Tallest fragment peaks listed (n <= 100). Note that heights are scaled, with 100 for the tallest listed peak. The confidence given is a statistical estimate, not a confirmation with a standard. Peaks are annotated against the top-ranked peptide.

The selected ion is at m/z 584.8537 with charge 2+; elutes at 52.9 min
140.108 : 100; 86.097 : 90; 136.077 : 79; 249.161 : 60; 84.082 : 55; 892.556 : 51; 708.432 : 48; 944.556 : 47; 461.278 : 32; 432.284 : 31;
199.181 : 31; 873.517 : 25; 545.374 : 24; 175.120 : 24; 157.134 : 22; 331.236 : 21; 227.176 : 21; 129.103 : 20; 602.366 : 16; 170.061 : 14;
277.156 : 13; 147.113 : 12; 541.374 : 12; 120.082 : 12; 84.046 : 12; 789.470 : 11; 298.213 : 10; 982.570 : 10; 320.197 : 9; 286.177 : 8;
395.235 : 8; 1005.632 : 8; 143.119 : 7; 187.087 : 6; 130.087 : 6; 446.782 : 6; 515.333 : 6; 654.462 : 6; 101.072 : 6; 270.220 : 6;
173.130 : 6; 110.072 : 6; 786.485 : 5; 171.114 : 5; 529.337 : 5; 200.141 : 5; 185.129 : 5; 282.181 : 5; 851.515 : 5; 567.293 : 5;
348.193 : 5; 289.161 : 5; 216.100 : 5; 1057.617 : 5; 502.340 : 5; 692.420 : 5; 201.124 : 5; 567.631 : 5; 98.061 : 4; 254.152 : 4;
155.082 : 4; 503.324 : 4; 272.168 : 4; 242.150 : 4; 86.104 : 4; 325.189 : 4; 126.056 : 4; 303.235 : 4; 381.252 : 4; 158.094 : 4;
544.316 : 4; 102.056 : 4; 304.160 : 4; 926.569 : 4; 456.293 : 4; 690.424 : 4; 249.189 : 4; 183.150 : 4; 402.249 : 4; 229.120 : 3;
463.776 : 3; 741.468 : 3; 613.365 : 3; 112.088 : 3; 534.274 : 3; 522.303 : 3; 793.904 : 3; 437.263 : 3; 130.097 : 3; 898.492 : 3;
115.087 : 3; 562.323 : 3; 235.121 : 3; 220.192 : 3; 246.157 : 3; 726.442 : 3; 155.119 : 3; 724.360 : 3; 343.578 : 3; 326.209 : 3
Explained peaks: 84.08 [K-NH3 immonium]; 86.10 [L/I immonium]; 129.10 [y1-H2O]; 130.09 [y1-NH3]; 136.08 [Y immonium]; 147.11 [y1]; 249.16 [a2]; 270.22 [internal-LK(+56.03)-CO]; 277.16 [b2]; 286.18 [internal-TK(+56.03)]; 298.21 [internal-LK(+56.03)]; 304.16 [b4-NH3++]; 320.20 [internal-K(+56.03)Y-CO]; 331.24 [y2]; 348.19 [internal-K(+56.03)Y]; 432.28 [y3]; 446.78 [y6++]; 461.28 [b3]; 503.32 [y7++]; 545.37 [y4]; 562.32 [internal-K(+56.03)YLT]; 690.42 [y5-H2O]; 708.43 [y5]; 892.56 [y6]; 1005.63 [y7]
Leading candidate: YLK(+56.03)YLTK(+56.03)K
Estimated confidence: probable
Runners-up: -
Monoisotopic mass: 1167.6903 Da
Bonds covered: 7 of 7

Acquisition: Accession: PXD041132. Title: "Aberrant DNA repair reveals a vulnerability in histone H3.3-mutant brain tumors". Sample origin: Homo sapiens. Sample details: strain: U2OS; material: cells (histone gel bands from total extract). Proteolytic enzyme: trypsin. Precursors were fragmented using HCD; instrument: Q Exactive HF.